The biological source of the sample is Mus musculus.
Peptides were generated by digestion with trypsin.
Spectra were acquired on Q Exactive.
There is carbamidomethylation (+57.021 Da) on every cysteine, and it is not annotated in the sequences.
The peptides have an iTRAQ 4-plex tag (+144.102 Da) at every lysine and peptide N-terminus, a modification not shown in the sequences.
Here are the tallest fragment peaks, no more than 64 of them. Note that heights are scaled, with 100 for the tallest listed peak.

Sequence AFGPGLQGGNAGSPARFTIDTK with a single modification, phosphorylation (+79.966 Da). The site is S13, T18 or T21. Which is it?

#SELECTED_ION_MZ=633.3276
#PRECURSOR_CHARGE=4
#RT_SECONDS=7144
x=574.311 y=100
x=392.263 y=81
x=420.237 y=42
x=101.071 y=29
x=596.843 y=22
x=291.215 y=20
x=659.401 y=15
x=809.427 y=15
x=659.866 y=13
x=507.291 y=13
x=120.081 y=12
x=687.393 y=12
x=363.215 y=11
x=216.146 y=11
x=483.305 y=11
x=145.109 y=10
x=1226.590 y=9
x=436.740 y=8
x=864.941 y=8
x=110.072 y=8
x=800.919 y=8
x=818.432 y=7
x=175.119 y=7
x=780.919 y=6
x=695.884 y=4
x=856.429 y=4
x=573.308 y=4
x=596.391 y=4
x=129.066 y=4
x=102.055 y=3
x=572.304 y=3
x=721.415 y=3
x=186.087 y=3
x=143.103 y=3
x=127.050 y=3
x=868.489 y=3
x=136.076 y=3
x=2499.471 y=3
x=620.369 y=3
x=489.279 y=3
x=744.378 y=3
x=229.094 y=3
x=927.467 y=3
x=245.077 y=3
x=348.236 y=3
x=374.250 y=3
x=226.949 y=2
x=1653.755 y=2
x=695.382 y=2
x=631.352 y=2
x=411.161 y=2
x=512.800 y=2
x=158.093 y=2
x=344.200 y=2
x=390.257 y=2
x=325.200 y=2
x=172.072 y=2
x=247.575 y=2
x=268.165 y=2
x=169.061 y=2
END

With the modification on S13 there is a fit to y9^2 at 596.843, y5 at 721.415 and y6 at 868.489; with it on T18 there is not. The observation of y2 at 392.263, y3 at 507.291 and y9^2 at 596.843 is consistent with S13 and inconsistent with T21. Modified at S13: AFGPGLQGGNAGS[+79.9663]PARFTIDTK.

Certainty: 90%
Ion assignments: imm Q = 101.071; imm F = 120.081; int AG = 129.066; whole tag = 145.109; int QG-CO = 158.093; int GN = 172.072; int QG = 186.087; b1 = 216.146; int GGN = 229.094; int PGL = 268.165; y1 = 291.215; int PAR = 325.200; b2 = 363.215; y2-H2O = 374.250; y2 = 392.263; b3 = 420.237; y3-H2O = 489.279; y3 = 507.291; y7^2 = 512.800; b5 = 574.311; y9^2 = 596.843; y4 = 620.369; y10-H3PO4^2 = 631.352; a6 = 659.401; y11-H3PO4^2 = 659.866; b6 = 687.393; y12-H3PO4^2 = 695.382; y5 = 721.415; y12^2 = 744.378; y14-H3PO4^2 = 780.919; y15-H3PO4^2 = 809.427; y6 = 868.489